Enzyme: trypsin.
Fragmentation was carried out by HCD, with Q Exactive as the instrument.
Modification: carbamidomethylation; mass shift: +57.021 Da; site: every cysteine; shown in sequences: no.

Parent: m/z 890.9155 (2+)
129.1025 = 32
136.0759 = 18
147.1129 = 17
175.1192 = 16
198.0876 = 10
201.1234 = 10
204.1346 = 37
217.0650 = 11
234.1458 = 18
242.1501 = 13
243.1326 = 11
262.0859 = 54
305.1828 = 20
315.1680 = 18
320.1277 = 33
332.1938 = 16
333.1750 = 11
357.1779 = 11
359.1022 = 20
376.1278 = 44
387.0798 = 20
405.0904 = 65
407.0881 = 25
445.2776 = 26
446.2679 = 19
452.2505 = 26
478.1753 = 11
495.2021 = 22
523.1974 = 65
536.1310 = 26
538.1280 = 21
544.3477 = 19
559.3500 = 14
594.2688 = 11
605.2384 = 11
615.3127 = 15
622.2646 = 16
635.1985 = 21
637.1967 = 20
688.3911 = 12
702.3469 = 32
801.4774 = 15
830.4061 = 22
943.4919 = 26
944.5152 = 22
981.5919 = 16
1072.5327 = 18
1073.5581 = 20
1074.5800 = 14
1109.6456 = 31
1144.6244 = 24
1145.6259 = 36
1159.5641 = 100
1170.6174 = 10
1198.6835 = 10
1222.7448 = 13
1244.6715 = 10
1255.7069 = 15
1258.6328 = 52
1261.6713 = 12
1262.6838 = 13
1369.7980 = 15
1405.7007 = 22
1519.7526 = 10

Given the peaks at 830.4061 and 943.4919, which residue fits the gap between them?
The spacing of 113.0858 matches leucine or isoleucine (L/I), whose residue mass is 113.0841.

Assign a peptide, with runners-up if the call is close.
M[Oxidation]NNFVSELQSYFASK, probability 99%

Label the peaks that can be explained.
1159.56 -> y10, 523.20 -> b4, 262.09 -> b2, 1258.63 -> y11, 376.13 -> b3, 129.10 -> y1-H2O, 702.35 -> y6, 452.25 -> y4, 943.49 -> y8, 1405.70 -> y12, 495.20 -> a4, 830.41 -> y7, 305.18 -> y3, 359.10 -> b3-NH3, 234.15 -> y2, 1072.53 -> y9, 136.08 -> imm. Y, 147.11 -> y1, 622.26 -> b5, 615.31 -> y5, 242.15 -> internal LQ, 605.24 -> b5-NH3, 594.27 -> a5, 243.13 -> internal EL, 198.09 -> b2-CH4SO, 1519.75 -> y13

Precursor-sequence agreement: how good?
The calculated m/z equals 890.9142; accordingly, the error equals +1.5 ppm.